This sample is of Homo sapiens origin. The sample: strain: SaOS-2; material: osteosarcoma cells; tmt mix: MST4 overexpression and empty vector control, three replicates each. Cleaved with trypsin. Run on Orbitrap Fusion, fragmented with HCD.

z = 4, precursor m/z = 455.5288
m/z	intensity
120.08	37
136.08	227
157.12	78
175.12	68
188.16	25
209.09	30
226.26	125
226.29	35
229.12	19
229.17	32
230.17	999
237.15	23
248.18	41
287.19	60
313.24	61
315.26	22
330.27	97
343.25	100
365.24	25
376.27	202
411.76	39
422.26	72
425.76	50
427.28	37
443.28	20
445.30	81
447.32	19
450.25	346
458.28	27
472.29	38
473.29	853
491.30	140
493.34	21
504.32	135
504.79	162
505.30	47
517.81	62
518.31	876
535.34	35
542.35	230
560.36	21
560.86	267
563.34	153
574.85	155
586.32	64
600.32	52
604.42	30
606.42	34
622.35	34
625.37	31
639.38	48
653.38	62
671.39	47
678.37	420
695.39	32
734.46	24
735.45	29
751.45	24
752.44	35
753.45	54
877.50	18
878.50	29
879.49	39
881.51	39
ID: [TMT6plex]-GYLDK[TMT6plex]LEPS[Dehydrated]K[TMT6plex]
Estimated probability: 90%
Mass error: +0.1 ppm | Protein match: ATP synthase F(1) complex subunit alpha, mitochondrial (ATP5F1A, P25705) | Protein positions: 494-503 | Organism: Homo sapiens
Ions assigned:
120.08	37	none
136.08	227	imm(Y)
157.12	78	none
175.12	68	none
188.16	25	none
209.09	30	none
226.26	125	none
226.29	35	none
229.12	19	int. LD
229.17	32	none
230.17	999	whole tag
237.15	23	none
248.18	41	none
287.19	60	b(1)
313.24	61	none
315.26	22	none
330.27	97	none
343.25	100	none
365.24	25	none
376.27	202	y(1)
411.76	39	none
422.26	72	a(2)
425.76	50	none
427.28	37	y(2)-H2O
443.28	20	none
445.30	81	y(2)
447.32	19	none
450.25	346	b(2)
458.28	27	none
472.29	38	none
473.29	853	int. DK[TMT6plex]
491.30	140	none
493.34	21	none
504.32	135	none
504.79	162	none
505.30	47	none
517.81	62	none
518.31	876	b(5)++
535.34	35	a(3)
542.35	230	y(3)
560.36	21	none
560.86	267	none
563.34	153	b(3)
574.85	155	b(6)++
586.32	64	none
600.32	52	none
604.42	30	none
606.42	34	none
622.35	34	none
625.37	31	none
639.38	48	b(7)++
653.38	62	y(4)-H2O
671.39	47	y(4)
678.37	420	b(4)
695.39	32	none
734.46	24	none
735.45	29	none
751.45	24	none
752.44	35	none
753.45	54	none
877.50	18	none
878.50	29	none
879.49	39	none
881.51	39	none